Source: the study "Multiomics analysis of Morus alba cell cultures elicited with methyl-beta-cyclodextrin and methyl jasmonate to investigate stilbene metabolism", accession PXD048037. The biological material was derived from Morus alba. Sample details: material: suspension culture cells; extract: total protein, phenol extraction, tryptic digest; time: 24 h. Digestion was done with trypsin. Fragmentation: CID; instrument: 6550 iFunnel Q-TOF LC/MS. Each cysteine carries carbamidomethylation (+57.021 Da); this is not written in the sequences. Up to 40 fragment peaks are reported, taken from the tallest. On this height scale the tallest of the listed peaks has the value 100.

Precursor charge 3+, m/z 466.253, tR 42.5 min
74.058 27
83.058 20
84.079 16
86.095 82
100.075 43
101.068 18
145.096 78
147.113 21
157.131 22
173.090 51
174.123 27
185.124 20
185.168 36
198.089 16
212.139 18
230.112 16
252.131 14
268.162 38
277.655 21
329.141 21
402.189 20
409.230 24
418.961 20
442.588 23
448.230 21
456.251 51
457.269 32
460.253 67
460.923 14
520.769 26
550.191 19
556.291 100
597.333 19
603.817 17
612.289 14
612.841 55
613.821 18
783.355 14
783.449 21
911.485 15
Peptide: ATLAEGAAESLHVK
Estimated confidence: very likely
Calculated mass: 1395.7358 Da
Cleavage: one end was not made by the enzyme
Order taken from the database: A1-T2, G6-A7, A8-V13
Annotation:
74.058 27 none
83.058 20 none
84.079 16 none
86.095 82 imm L/I
100.075 43 none
101.068 18 none
145.096 78 a2+
147.113 21 y1+
157.131 22 none
173.090 51 b2+
174.123 27 none
185.124 20 none
185.168 36 none
198.089 16 none
212.139 18 none
230.112 16 none
252.131 14 none
268.162 38 b3-H2O+
277.655 21 none
329.141 21 none
402.189 20 none
409.230 24 none
418.961 20 none
442.588 23 none
448.230 21 none
456.251 51 y9++
457.269 32 none
460.253 67 precursor-H2O+++
460.923 14 none
520.769 26 y10++
550.191 19 none
556.291 100 y11++
597.333 19 none
603.817 17 y12-H2O++
612.289 14 none
612.841 55 y12++
613.821 18 none
783.355 14 none
783.449 21 y7+
911.485 15 y9+